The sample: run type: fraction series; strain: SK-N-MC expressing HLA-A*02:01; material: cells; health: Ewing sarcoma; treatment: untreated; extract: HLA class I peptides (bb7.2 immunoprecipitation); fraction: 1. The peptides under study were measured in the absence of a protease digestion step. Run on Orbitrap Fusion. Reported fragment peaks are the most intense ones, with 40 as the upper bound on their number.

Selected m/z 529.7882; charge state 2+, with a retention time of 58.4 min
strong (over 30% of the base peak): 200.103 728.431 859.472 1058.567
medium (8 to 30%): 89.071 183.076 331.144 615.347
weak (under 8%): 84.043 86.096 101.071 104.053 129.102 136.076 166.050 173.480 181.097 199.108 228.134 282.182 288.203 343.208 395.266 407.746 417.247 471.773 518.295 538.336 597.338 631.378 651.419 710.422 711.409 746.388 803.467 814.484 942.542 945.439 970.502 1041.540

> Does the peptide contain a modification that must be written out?
No modification to report.

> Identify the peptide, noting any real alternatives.
AQMPTIERL, 99%

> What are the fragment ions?
ion	m/z
E-H2O immonium	84.04
L/I immonium	86.10
Q immonium	101.07
M immonium	104.05
int PT-H2O	181.10
b2-NH3	183.08
int PT	199.11
b2	200.10
y2	288.20
b3	331.14
y3	417.25
int PTIER	597.34
y5	631.38
y6-H2O	710.42
y6-NH3	711.41
y6	728.43
y7	859.47
y8-NH3	970.50
prec	1058.57
Probable co-eluting peptide: KQPAILYQV [z=2] - b5 538.34, b6 651.42, y7 803.47, b7 814.48, b8 942.54